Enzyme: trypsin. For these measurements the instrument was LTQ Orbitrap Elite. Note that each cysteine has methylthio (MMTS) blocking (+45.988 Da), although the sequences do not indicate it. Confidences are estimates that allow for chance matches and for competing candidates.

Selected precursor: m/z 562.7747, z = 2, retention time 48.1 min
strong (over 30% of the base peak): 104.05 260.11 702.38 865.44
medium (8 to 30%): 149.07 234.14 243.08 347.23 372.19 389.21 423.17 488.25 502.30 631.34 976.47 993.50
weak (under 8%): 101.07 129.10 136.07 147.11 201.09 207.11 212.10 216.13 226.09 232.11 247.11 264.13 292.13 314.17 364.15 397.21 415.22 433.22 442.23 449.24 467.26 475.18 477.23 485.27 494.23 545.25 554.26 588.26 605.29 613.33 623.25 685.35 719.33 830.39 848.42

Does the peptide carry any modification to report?
Nope.

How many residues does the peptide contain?
The peptide has 9 residues.

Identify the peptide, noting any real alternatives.
MQYAELQNK (0.99)

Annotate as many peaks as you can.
[(101.07, "imm Q"), (104.05, "imm M"), (136.07, "imm Y"), (147.11, "y1"), (232.11, "a2"), (243.08, "b2-NH3"), (260.11, "b2"), (264.13, "int(QY-CO)"), (292.13, "int(QY)"), (314.17, "int(AEL)"), (364.15, "int(YAE)"), (372.19, "y3-NH3"), (389.21, "y3"), (423.17, "b3"), (433.22, "y7++"), (442.23, "int(AELQ)"), (485.27, "y4-NH3"), (488.25, "y8-H2O++"), (502.30, "y4"), (554.26, "precursor-NH3++"), (613.33, "y5-H2O"), (623.25, "b5"), (631.34, "y5"), (685.35, "y6-NH3"), (702.38, "y6"), (848.42, "y7-NH3"), (865.44, "y7"), (976.47, "y8-NH3"), (993.50, "y8")]

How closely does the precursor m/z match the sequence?
The computed m/z is 562.7739; the error is therefore +1.5 ppm.

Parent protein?
Uncharacterized protein (POCTA_138.1.T0390304, A0A8S1U806, Paramecium octaurelia), residues 707 to 715.